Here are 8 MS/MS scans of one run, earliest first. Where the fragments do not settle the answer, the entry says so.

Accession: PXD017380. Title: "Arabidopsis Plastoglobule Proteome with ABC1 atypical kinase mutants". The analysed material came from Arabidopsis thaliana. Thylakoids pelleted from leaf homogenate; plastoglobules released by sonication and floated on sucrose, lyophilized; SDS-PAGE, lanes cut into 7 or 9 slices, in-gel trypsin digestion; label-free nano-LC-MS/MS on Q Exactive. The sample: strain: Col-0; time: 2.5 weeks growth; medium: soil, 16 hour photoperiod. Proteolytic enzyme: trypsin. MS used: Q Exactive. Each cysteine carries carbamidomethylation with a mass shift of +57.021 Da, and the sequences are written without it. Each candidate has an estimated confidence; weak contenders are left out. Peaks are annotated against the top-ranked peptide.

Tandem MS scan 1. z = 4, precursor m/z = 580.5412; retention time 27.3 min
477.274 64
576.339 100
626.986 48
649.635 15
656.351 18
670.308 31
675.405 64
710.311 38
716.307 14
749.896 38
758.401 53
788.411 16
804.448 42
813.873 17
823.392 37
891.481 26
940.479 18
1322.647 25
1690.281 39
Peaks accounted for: y4 = 477.27 | y5 +V = 576.34 | y6 +V = 675.41 | y7 +E = 804.45 | y8 +S = 891.48 | y18^3 = 626.99 | b8-18 = 710.31 | b9-18 = 823.39 | b14-18^2 = 670.31 | b17-18^2 = 813.87
ID: QSGPASAEIKSADDASEVVSDKK 0.90
Error: +5.1 ppm | Bonds covered: 6 of 22 | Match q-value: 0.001 | Precursor neutral mass: 2318.136 Da | Order not fixed by the main ion series: Q1-A5, S6-A15, S20-K23

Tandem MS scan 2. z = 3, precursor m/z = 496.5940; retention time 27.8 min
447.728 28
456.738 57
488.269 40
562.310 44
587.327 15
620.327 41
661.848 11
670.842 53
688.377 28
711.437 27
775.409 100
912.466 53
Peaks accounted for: y6 = 587.33 | y7 +T = 688.38 | y8 +S = 775.41 | y9 +H = 912.47 | y9^2 = 456.74 | y12^2 +DVI = 620.33 | y9-18^2 = 447.73 | y13-18^2 = 661.85
ID: FTDVIHSTVAQGGR 0.90
Error: +4.9 ppm | Bonds covered: 5 of 13 | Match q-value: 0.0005 | Precursor neutral mass: 1486.760 Da | Order not fixed by the main ion series: F1-T2, D3-I5, V9-R14

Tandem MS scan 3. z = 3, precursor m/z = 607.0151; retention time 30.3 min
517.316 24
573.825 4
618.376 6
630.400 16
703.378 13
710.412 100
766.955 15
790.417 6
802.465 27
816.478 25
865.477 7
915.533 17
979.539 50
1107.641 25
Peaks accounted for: y5 = 517.32 | y6 +I = 630.40 | y7 +W = 816.48 | y8 +Y = 979.54 | y9 +K = 1107.64 | y10^2 +K = 618.38 | y12^2 +PS = 710.41 | y13^2 +L = 766.96 | y14^2 +A = 802.47
ID: TNALPSKKYWISVGVR 0.50; else TNAIPSKKYWISVGVR 0.50
I/L variants: identical fragment masses.
Precursor neutral mass: 1818.023 Da

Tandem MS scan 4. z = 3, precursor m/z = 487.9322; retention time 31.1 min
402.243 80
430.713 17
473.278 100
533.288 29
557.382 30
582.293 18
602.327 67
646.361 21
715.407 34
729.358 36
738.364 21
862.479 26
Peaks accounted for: y4 = 402.24 | y5 +A = 473.28 | y6 +E = 602.33 | y7 +L = 715.41 | y8 +F = 862.48 | b5-18 = 582.29 | b6-18 = 729.36
ID: EVNEKFLEAGIGR 0.90
Error: +8.5 ppm | Bonds covered: 5 of 12 | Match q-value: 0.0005 | Precursor neutral mass: 1460.775 Da | Order not fixed by the main ion series: E1-K5, G10-R13

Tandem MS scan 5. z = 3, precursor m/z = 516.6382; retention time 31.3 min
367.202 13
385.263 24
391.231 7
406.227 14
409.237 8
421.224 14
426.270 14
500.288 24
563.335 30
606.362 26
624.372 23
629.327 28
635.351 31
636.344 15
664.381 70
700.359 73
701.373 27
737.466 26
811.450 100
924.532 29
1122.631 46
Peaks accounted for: y4 = 563.34 | y5 +T = 664.38 | y6 +F = 811.45 | y6^2 = 406.23 | y7 +L = 924.53 | y9 +PT = 1122.63 | b4 = 426.27 | b6 +PT = 624.37 | b7 +L = 737.47 | b6-18 = 606.36
ID: KSPLPTLFTYRPK 0.90
Error: +3.6 ppm | Bonds covered: 5 of 12 | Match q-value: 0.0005 | Precursor neutral mass: 1546.893 Da | Order not fixed by the main ion series: K1-L4, P5-T6, Y10-K13

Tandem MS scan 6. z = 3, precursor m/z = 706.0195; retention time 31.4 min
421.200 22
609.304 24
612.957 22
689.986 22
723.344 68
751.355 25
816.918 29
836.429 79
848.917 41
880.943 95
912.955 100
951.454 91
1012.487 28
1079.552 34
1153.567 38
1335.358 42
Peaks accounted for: y5 = 609.30 | y6 +N = 723.34 | y7 +L = 836.43 | y8 +D = 951.45 | y9 +K = 1079.55 | y15^2 = 912.96 | y15-64^2 = 880.94
ID: YKEDIQLM[Oxidation]KDLNTDAFR 0.90
Error: +2.8 ppm | Bonds covered: 6 of 16 | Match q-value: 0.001 | Precursor neutral mass: 2115.037 Da | Order not fixed by the main ion series: Y1-K2, E3-M8, T13-R17

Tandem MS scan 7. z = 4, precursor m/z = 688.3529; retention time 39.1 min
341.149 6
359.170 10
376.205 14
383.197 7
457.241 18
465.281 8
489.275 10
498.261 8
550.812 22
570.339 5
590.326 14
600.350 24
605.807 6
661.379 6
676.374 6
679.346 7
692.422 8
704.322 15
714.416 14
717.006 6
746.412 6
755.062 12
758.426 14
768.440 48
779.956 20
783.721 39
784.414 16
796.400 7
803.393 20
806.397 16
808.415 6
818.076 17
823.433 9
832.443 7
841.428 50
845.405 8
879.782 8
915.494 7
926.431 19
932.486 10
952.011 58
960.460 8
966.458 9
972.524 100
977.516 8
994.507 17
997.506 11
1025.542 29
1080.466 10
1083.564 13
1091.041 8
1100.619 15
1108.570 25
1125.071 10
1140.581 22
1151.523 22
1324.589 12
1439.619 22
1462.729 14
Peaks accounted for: y3 +YFK = 457.24 | y4 +I = 570.34 | y6 +PT = 768.44 | y7 +F = 915.49 | y8 +G = 972.52 | y9 +K = 1100.62 | y9^2 = 550.81 | y10^2 +V = 600.35 | y16^2 = 952.01 | y17^2 +F = 1025.54 | y22^3 = 841.43 | y23^3 +D = 879.78 | b20^2 = 1091.04 | y6-17^2 = 376.21 | b4-18 = 383.20
ID: LDATANDFPKDTFDVKGFPTIYFK 0.90
Error: +6.7 ppm | Bonds covered: 11 of 23 | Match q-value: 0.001 | Precursor neutral mass: 2749.382 Da | Order not fixed by the main ion series: A3-D7, P9-D14, P19-T20, Y22-K24

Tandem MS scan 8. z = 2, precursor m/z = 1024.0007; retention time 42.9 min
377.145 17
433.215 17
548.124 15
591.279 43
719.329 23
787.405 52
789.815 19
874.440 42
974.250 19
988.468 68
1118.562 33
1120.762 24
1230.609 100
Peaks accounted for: y4 = 433.22 | y6 +GT = 591.28 | y8 +PV = 787.41 | y9 +S = 874.44 | y11 +GG = 988.47 | y13 +LE = 1230.61
ID: MNMLDLVLEGGSPVGTDNGK 0.90
Error: +5.2 ppm | Bonds covered: 6 of 19 | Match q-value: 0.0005 | Precursor neutral mass: 2045.987 Da | Order not fixed by the main ion series: M1-V7, L8-E9, P13-V14, G15-T16, D17-K20